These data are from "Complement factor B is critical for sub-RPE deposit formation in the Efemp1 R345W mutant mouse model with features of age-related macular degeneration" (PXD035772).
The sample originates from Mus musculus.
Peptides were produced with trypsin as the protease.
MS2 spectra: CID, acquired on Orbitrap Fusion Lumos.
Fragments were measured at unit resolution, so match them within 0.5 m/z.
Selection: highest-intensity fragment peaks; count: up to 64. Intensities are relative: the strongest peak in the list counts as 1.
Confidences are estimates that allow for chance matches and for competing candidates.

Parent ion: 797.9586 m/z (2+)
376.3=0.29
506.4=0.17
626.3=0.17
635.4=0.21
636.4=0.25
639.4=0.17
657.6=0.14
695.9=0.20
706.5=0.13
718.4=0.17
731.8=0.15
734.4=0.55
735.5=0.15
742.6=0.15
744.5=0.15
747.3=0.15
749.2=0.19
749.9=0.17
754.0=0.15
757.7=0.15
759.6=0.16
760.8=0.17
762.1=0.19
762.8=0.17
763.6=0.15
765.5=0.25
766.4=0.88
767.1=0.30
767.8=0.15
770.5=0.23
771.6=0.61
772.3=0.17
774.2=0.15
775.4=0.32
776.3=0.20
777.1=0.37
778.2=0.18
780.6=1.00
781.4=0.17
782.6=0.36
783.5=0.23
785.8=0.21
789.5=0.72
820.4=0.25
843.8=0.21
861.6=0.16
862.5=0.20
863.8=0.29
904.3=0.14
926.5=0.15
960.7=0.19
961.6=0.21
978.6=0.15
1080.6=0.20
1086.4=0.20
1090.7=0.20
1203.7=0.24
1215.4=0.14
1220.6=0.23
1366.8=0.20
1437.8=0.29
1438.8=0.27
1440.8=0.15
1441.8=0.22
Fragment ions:
376.3,y1 +K(+229.16)
747.3,y4 +ELE
861.6,y5 +N
960.7,y6 +V
506.4,b2 +(+229.16)-YL
635.4,b3 +E
734.4,b4 +V
1090.7,b7 +NEL
735.5,b4 13C
Suggested sequence: (+229.16)-YLEVNELEK(+229.16)
Probability: 0.40
Also possible: (+229.16)-FEEVERSLK(+229.16) [0.25]
More than one sequence is compatible with the scan.
Neutral mass: 1593.903 Da